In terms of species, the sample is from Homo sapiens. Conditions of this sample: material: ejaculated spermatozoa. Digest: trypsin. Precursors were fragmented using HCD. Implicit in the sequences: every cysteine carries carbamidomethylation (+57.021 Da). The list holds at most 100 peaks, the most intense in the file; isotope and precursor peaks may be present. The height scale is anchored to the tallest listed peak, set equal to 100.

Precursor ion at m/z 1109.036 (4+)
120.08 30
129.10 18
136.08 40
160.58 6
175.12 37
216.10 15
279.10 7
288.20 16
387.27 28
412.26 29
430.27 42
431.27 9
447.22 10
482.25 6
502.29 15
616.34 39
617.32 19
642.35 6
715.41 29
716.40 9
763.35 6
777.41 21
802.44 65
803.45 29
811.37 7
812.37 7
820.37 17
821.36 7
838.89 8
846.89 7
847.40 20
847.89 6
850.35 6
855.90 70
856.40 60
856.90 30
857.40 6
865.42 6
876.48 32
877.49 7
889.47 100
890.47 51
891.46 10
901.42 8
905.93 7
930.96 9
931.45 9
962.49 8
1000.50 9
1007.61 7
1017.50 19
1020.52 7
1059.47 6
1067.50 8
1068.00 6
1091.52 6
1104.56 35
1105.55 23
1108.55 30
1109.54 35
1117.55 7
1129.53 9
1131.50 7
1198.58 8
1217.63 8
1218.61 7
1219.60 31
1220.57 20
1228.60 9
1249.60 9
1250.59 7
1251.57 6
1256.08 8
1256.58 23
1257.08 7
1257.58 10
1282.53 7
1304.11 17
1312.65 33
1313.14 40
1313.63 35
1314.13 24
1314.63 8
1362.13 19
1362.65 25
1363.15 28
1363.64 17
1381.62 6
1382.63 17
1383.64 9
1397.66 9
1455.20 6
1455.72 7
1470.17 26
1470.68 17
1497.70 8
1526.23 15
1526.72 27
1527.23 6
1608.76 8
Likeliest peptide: KSLTPSYVGSNDFENAVLDYVICHLDLYDSQSSVNDVIR
Probability correct: 0.99
Modifications: only the fixed ones; Formula: C194H298N50O67S; Theoretical neutral mass: 4432.1169 Da; Matched intensity: 61%; Taxon: Homo sapiens; Observed mass: 4432.115 Da; Order not fixed by the main ion series: K1-T4, P5-Y7, G9-S10, N11-D12, F13-E14, Y20-V21, I22-C23, H24-L27, S30-Q31
Ion assignments:
- 120.08: Imm-F
- 136.08: Imm-Y
- 175.12: y1
- 216.10: internal SQ
- 279.10: internal DY
- 288.20: y2
- 387.27: y3
- 412.26: b4-18
- 430.27: b4
- 431.27: b4 13C
- 447.22: internal PSYV
- 502.29: y4
- 616.34: y5
- 715.41: y6
- 763.35: b14^2
- 777.41: b7
- 802.44: y7
- 803.45: y7 13C
- 811.37: b15-18^2
- 820.37: b15^2
- 846.89: b16-18^2
- 847.40: b16-17^2
- 847.89: b16-17^2 13C
- 855.90: b16^2
- 856.40: b16^2 13C
- 856.90: b16^2 13C2
- 857.40: b16^2 13C3
- 876.48: b8
- 877.49: b8 13C
- 889.47: y8
- 930.96: y16^2
- 931.45: y16^2 13C
- 1000.50: y9-17
- 1020.52: b10
- 1067.50: y18^2
- 1068.00: y18^2 13C
- 1104.56: y10
- 1117.55: b11-17
- 1198.58: y20^2
- 1219.60: y11
- 1249.60: b12
- 1256.08: y21^2
- 1304.11: y22-17^2
- 1312.65: y22^2
- 1382.63: y12
- 1383.64: y12 13C
- 1397.66: y24^2
- 1526.23: b27^2
- 1526.72: b27^2 13C
- 1527.23: b27^2 13C2